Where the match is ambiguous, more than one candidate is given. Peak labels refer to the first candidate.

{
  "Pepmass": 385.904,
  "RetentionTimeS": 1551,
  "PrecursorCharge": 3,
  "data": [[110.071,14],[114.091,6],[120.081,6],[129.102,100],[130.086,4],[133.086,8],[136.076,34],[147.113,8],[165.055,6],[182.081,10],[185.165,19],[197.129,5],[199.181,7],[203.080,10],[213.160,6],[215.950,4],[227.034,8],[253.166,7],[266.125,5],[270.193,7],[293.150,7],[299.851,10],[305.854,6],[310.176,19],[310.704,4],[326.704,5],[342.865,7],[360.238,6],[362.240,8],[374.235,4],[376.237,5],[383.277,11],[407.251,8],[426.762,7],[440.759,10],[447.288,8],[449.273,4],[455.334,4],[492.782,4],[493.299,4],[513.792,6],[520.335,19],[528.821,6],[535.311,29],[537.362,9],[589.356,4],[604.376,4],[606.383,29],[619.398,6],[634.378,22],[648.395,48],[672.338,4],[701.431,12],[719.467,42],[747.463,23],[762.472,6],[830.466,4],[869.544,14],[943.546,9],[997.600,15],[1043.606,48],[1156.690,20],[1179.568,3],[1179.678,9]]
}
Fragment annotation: {"182.081": "y1", "310.176": "y2", "830.466": "y6", "943.546": "y7", "528.821": "y8^2+", "213.160": "b2", "619.398": "b5", "747.463": "b6", "374.235": "b6^2+", "293.150": "y2-17", "185.165": "a2", "719.467": "a6", "110.071": "Imm-H", "136.076": "Imm-Y"}
Best match: VLIRHQVKY
Probability correct: 99%
Not ruled out: none in contention
Modifications: none; Chemical formula: C54H90N16O12; Calculated monoisotopic mass: 1154.6924 Da; Intensity explained: 25%; Cleavages seen: 7 of 8; Organism: Homo sapiens; Neutral mass: 1154.690 Da

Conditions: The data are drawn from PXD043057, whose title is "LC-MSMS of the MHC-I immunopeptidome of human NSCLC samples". Material from Homo sapiens was analysed. Experimental condition: material: lung tumor tissue; clinical group: non-small cell lung carcinoma; extract: MHC class I immunoprecipitation (W6/32), eluted peptides. Take into account that no protease digestion was applied to these peptides. What were the spectra measured on? orbitrap.